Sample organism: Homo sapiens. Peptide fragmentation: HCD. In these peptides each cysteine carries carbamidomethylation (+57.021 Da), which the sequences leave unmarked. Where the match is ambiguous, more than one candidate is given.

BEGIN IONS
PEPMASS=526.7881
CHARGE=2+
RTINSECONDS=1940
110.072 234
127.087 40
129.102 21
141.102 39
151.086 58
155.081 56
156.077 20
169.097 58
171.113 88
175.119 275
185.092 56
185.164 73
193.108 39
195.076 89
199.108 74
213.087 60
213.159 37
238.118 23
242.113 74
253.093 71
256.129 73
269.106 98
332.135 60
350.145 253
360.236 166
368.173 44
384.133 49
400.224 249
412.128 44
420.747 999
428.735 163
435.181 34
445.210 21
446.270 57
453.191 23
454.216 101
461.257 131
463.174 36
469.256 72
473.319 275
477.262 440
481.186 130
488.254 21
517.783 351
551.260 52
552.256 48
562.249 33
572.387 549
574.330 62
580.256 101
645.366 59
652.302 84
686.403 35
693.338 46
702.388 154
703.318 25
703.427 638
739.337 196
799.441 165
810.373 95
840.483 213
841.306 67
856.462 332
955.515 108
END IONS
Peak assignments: 110.07 imm(H) | 171.11 int(LG) | 175.12 y1 | 185.09 a2 | 185.16 int(VL-CO) | 195.08 b2-H2O | 213.09 b2 | 213.16 int(VL) | 253.09 int(DH) | 269.11 int(HM) | 332.14 b3-H2O | 350.15 b3 | 360.24 y3 | 368.17 int(HMV) | 384.13 int(DHM) | 420.75 y7 2+ | 453.19 a4 | 463.17 b4-H2O | 469.26 y8-H2O 2+ | 473.32 y4 | 481.19 b4 | 517.78 precursor-H2O 2+ | 552.26 a5 | 562.25 b5-H2O | 572.39 y5 | 580.26 b5 | 686.40 y6-NH3 | 693.34 b6 | 703.43 y6 | 840.48 y7 | 955.52 y8
Possible peptides:
- PDHMVLGKR: 99%
Chemical formula: C45H77N15O12S
Calculated mass: 1051.5597 Da
Mass error: +1.9 ppm
Share of listed intensity explained: 63%
Bond coverage: 7 of 8
From protein: Isoleucine--tRNA ligase, cytoplasmic (IARS1, P41252)
Species: Homo sapiens
Measured neutral mass: 1051.562 Da
Stretches of unproven order: G7-K8
Another precursor seems to contribute: SGPASTFNDR, 2+, precursor 526.24. Ions: 242.11 b3 | 551.26 y4 | 652.30 y5 | 739.34 y6 | 810.37 y7